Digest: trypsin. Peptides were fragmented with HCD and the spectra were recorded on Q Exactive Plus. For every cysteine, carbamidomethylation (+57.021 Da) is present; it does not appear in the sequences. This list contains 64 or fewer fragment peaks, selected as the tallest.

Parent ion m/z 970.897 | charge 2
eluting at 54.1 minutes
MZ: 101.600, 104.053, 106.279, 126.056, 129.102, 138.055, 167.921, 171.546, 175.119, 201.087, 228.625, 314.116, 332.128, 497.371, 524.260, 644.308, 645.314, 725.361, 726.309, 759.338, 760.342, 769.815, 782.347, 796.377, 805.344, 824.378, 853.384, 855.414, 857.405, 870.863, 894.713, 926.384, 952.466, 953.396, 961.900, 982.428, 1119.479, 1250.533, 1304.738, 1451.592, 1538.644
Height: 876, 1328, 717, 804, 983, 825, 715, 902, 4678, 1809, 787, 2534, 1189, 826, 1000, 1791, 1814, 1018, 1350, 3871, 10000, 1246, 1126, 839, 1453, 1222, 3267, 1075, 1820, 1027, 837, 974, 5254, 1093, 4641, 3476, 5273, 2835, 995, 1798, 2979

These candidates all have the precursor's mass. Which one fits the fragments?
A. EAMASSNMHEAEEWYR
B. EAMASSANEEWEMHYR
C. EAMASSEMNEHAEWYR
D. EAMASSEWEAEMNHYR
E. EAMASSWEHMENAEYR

A, that is, EAMASSNMHEAEEWYR.

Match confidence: 99%
Assignments: 104.053 = imm M, 175.119 = y1, 201.087 = b2, 314.116 = b3-H2O, 332.128 = b3, 524.260 = y3, 726.309 = y11^2, 769.815 = y12^2, 782.347 = y5, 805.344 = y13^2, 853.384 = y6, 870.863 = y14^2, 961.900 = p-H2O^2, 982.428 = y7, 1119.479 = y8, 1250.533 = y9, 1451.592 = y11, 1538.644 = y12